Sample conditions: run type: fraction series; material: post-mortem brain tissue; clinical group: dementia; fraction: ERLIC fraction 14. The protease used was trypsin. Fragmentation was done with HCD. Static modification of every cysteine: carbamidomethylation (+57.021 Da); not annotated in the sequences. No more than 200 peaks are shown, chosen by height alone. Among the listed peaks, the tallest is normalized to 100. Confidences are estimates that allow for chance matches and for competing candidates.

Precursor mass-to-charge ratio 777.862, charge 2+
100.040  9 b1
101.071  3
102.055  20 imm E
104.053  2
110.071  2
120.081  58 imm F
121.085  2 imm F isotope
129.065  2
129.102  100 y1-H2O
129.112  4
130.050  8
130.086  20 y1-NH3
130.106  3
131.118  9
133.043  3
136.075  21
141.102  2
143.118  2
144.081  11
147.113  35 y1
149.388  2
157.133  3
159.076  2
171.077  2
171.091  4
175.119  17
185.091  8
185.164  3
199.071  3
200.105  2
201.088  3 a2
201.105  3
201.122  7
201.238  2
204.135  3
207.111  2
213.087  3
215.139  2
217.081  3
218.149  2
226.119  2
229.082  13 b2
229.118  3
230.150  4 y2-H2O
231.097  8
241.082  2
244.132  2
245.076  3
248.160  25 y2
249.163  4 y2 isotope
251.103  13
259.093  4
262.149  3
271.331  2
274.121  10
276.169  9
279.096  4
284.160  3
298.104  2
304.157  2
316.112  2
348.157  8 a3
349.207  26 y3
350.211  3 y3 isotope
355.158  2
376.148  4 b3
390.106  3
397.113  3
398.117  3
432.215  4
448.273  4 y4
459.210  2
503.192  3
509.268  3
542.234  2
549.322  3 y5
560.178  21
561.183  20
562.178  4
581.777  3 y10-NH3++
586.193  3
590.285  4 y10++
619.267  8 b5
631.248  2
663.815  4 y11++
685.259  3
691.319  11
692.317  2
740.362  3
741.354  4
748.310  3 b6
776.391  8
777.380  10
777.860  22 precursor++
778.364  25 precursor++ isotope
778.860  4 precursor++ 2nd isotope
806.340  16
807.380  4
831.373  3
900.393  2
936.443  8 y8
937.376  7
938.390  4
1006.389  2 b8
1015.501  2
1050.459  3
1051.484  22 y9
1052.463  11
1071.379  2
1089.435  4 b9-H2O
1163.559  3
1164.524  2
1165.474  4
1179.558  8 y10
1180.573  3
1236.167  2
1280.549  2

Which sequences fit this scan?
1. [+42.0106]-GEFKDEEETVTTK (99%)

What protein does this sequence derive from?
Clathrin interactor 1 (CLINT1, Q14677), residues 248 to 260.

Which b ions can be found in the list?
b1, b2, b3, b5, b6 and b8.

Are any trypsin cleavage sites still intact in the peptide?
The count is 1, after K4.